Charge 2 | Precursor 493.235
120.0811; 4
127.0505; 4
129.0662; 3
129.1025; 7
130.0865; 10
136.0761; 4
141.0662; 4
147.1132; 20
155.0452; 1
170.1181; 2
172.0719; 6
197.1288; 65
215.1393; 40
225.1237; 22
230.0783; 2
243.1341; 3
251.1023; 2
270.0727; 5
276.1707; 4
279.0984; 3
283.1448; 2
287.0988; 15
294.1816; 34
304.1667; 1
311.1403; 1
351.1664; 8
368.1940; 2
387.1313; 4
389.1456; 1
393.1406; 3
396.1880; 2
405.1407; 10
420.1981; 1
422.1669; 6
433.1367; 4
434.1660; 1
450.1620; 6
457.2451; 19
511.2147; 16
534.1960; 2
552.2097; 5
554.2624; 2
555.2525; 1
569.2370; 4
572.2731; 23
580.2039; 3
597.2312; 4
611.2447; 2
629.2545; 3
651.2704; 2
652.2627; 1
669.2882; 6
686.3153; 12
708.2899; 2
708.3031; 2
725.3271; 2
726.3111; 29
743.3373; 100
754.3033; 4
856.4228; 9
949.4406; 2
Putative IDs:
#1 ELGNDYFK - very strong
Intensity explained: 72%
Backbone bonds with an ion: 7 of 7
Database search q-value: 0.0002
Protein match: Stress-induced-phosphoprotein 1 (LOC113497453, A0A7E5VWU5)
Taxon: Trichoplusia ni
Precursor neutral mass: 984.455 Da
Stretches of unproven order: none
Assigned peaks: 743.3373 = y6, 215.1393 = a2, 294.1816 = y2, 726.3111 = y6-NH3, 572.2731 = y4, 225.1237 = b2-H2O, 147.1132 = y1, 457.2451 = y3, 511.2147 = b5-H2O, 287.0988 = internal GND, 686.3153 = y5, 130.0865 = y1-NH3, 856.4228 = y7, 129.1025 = y1-H2O, 669.2882 = y5-NH3, 172.0719 = internal GN, 450.1620 = internal GNDY, 136.0761 = immonium Y, 120.0811 = immonium F, 276.1707 = y2-H2O, 243.1341 = b2, 393.1406 = internal NDY, 279.0984 = internal DY, 283.1448 = internal YF-CO, 554.2624 = y4-H2O, 725.3271 = y6-H2O, 251.1023 = internal DY-CO, 396.1880 = b4-H2O, 230.0783 = internal ND, 311.1403 = internal YF, 420.1981 = y7-NH3^2

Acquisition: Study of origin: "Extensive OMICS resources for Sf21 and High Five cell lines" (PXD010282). Organisms in this study: Spodoptera frugiperda and Trichoplusia ni. Proteins were proteolysed with trypsin. Note that fragments of known charge are reported as if singly charged.